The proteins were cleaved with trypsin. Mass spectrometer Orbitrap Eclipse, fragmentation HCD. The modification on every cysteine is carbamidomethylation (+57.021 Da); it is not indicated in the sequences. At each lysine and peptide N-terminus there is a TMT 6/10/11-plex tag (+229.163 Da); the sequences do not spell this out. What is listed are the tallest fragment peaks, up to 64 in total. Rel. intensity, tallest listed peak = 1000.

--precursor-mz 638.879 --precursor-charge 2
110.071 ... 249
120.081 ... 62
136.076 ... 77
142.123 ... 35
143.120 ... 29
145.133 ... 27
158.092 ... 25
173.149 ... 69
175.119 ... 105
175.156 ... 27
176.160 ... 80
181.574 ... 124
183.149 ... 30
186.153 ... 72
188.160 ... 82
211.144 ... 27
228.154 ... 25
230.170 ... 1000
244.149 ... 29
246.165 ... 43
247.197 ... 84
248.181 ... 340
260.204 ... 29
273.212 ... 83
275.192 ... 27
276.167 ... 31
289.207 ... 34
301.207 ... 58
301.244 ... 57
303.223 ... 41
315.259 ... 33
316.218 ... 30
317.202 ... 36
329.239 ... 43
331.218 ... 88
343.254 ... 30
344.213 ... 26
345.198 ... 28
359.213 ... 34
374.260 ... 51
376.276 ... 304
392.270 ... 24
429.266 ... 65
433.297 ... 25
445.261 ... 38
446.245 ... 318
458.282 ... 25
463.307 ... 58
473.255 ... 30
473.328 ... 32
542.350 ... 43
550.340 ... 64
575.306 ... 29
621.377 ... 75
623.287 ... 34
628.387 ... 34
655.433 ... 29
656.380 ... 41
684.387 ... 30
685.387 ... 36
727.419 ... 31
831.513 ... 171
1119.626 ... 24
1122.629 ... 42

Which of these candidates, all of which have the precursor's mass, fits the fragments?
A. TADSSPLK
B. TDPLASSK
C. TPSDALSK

B; TDPLASSK. Compare the matched b and y ions: 2 for A, 9 for B and 3 for C.

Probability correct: 99%
Identified fragments:
mz,ion
376.276,y(1)
463.307,y(2)
550.340,y(3)
621.377,y(4)
831.513,y(6)
331.218,b(1)
446.245,b(2)
656.380,b(4)
727.419,b(5)
303.223,a(1)
628.387,a(4)
230.170,cleaved tag